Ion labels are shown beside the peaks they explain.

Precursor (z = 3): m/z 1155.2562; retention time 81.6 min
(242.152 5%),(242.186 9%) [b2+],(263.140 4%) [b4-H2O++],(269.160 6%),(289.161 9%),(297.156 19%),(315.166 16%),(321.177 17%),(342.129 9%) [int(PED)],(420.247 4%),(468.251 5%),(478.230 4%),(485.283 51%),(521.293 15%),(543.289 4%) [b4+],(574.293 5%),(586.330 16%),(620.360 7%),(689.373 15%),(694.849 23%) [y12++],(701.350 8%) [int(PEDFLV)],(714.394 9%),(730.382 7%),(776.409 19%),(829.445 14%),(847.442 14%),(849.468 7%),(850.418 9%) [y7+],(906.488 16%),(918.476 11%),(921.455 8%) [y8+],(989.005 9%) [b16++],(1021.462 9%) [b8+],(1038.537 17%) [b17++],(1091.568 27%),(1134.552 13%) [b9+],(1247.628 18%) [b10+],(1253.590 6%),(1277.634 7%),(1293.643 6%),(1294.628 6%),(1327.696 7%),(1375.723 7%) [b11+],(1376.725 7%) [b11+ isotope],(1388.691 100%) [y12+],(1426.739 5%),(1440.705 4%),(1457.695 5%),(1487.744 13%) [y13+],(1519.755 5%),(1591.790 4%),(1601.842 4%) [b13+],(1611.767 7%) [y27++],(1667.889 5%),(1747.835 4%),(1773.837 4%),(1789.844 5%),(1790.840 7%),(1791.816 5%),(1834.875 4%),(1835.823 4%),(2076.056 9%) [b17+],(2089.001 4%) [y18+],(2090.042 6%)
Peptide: IKWDEYGEIIKPEDFLVPELQATEEEKSK
Probability: 90%
Chemical formula: C158H243N35O52 | Mass error: +0.6 ppm | Protein: Cleavage and polyadenylation specificity factor subunit 2 (Cpsf2, O35218) | Taxon: Mus musculus | Observed mass: 3462.747 Da | Residues the ladder does not order: I1-K2, W3-D4, E5-E8, P12-E13, D14-L16, P18-Q21, T23-K29

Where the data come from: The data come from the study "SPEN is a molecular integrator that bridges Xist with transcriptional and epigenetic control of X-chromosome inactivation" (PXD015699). Sample from Mus musculus. Sample details: material: nuclear extract; extract: GFP-trap immunoprecipitate. Peptides were generated by digestion with trypsin. Instrument used: Q Exactive HF-X. Fragmentation used: HCD.